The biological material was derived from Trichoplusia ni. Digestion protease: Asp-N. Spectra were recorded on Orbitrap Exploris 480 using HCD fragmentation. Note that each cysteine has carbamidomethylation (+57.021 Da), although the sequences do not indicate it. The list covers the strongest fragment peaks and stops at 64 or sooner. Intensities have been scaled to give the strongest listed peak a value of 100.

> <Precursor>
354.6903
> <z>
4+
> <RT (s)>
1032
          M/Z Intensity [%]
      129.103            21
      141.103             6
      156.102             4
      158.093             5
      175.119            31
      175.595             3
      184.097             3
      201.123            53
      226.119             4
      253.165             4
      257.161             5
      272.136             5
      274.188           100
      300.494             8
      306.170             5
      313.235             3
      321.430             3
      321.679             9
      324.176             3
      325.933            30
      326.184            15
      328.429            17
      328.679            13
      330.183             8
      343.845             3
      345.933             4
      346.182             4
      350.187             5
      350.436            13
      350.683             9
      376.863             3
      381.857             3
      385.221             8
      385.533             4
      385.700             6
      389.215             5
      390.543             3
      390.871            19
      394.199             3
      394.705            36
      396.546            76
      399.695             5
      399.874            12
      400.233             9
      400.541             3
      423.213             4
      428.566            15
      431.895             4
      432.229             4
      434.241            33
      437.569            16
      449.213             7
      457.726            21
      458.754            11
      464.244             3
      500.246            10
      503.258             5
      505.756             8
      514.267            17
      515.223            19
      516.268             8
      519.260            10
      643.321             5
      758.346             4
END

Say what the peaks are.
175.119 y1 +R, 274.188 y2 +V, 389.215 y3 +D, 503.258 y4 +N, 330.183 y5^2 +R, 394.705 y6^2 +E, 458.754 y7^2 +K, 306.170 y7^3, 516.268 y8^2 +D, 396.546 y9^3 +R, 434.241 y10^3 +I, 325.933 y10^4, 385.221 b3 +DIR, 500.246 b4 +D, 514.267 b8^2, 158.093 y1-NH3, 257.161 y2-NH3, 385.700 y6-H2O^2, 505.756 b8-NH3^2, 201.123 a2, 350.187 precursor-H2O^4, 350.436 precursor-NH3^4, 272.136 internal RD, 400.233 internal RDK, 515.223 internal ERND, 326.184 y10^4 M+1, 350.683 precursor-NH3^4 M+1

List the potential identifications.
  DIRDKERNDVR - 0.99